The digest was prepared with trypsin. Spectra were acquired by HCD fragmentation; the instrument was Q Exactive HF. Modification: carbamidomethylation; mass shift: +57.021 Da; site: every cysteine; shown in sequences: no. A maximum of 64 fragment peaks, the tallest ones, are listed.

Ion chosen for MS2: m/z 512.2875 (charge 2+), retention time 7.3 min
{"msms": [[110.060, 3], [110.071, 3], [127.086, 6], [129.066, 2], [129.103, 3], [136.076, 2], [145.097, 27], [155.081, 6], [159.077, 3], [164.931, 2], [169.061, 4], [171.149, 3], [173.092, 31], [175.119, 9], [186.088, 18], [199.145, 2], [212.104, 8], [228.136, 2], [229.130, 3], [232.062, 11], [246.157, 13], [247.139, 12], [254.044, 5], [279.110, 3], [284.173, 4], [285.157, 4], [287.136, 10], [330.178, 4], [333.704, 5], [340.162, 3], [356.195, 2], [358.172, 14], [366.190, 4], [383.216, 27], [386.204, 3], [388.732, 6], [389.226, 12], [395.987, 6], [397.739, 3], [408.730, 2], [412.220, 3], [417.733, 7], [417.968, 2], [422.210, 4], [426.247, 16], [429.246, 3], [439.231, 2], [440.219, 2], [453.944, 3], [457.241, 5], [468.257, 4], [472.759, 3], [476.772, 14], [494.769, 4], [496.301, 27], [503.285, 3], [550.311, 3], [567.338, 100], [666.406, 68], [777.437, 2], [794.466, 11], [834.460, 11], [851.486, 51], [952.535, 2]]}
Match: ATGQVAIHAR
Match probability: 99%
Runners-up: nothing close
Modified residues: none | Error: -1.6 ppm | Explained intensity: 85% | Cleavages seen: 9 of 9 | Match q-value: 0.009 | Measured neutral mass: 1022.560 Da | Order not fixed by the main ion series: none
Peak identities:
imm. H 110.07
a2 145.10
b2-H2O 155.08
int(TG) 159.08
b2 173.09
y1 175.12
int(GQ) 186.09
b3-H2O 212.10
int(QV) 228.14
y2-NH3 229.13
y2 246.16
y5^2+ 284.17
int(GQV) 285.16
int(TGQ) 287.14
a4 330.18
y6^2+ 333.70
b4-H2O 340.16
int(GQVA) 356.20
b4 358.17
y3-NH3 366.19
y3 383.22
int(TGQV) 386.20
y7-NH3^2+ 389.23
y7^2+ 397.74
y8-NH3^2+ 417.73
y8^2+ 426.25
a5 429.25
b5-H2O 439.23
b5-NH3 440.22
b5 457.24
y9-NH3^2+ 468.26
y9^2+ 476.77
y4 496.30
prec-H2O^2+ 503.29
y5-NH3 550.31
y5 567.34
y6 666.41
y7-NH3 777.44
y7 794.47
y8-NH3 834.46
y8 851.49
y9 952.54